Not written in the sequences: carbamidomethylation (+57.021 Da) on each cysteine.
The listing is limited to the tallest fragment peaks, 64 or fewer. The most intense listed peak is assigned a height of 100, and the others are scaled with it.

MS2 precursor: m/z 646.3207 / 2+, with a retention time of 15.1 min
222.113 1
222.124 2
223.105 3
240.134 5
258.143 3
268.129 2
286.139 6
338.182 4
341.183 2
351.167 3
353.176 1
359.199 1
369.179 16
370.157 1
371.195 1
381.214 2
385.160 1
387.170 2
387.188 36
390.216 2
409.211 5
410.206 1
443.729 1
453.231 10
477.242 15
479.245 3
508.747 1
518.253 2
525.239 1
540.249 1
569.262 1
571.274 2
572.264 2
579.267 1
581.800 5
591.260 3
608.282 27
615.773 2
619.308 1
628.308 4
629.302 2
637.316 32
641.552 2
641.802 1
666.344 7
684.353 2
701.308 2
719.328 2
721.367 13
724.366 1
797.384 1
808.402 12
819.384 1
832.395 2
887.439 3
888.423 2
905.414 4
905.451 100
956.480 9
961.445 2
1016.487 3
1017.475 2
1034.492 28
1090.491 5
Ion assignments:
390.216 → y3 +TNR
477.242 → y4 +S
608.282 → y5 +M
721.367 → y6 +I
808.402 → y7 +S
905.451 → y8 +P
453.231 → y8++
1034.492 → y9 +E
581.800 → y10++ +K
258.143 → b2 +EK
387.188 → b3 +E
571.274 → b5 +PS
286.139 → b5++
684.353 → b6 +I
591.260 → y5-NH3
887.439 → y8-H2O
888.423 → y8-NH3
1016.487 → y9-H2O
1017.475 → y9-NH3
508.747 → y9-H2O++
240.134 → b2-H2O
369.179 → b3-H2O
370.157 → b3-NH3
666.344 → b6-H2O
797.384 → b7-H2O
359.199 → a3
637.316 → precursor-H2O++
Peptide matches:
  EKEPSIMSTNR, probability 0.99
PTMs: none | Molecular formula: C52H90N16O20S | Error: +2.4 ppm | Bonds covered: 8 of 10 | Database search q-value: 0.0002 | Observed mass: 1290.627 Da | Order not shown by the fragments: T9-R11

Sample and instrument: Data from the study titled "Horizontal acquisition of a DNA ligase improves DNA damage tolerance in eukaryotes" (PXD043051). This sample is of Adineta vaga origin. The sample: material: whole animal soluble protein extract. enzyme=trypsin. Mass spectrometer used: timsTOF Pro.